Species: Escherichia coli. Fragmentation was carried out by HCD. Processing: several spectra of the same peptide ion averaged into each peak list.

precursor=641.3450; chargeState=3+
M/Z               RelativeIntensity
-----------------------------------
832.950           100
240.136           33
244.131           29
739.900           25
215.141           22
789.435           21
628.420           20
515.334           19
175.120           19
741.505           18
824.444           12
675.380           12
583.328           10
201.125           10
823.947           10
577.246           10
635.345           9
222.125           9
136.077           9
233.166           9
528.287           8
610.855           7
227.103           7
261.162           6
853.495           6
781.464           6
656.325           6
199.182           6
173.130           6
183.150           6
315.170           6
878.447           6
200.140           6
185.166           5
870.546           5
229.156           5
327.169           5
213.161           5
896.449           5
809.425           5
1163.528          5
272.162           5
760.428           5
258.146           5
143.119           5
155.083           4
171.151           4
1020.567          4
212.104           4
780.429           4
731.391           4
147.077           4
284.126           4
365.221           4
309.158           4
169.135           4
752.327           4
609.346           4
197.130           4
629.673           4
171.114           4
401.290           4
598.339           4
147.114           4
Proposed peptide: EKSVEELNTELLNLLR with a sodium ion in place of a proton (+21.982 Da) (unlocalised), probability 0.99
Organism: Escherichia coli
What each peak is: 832.950 y14^2; 240.136 b2-18; 739.900 y12^2; 789.435 y13^2; 628.420 y5; 515.334 y4; 175.120 y1; 741.505 y6; 824.444 y14-17^2; 675.380 y11^2; 823.947 y14-18^2; 635.345 p-18^3; 870.546 y7; 327.169 b3-18; 1163.528 b10-18; 258.146 b2; 780.429 y13-18^2; 731.391 y12-17^2; 401.290 y3; 598.339 y15^3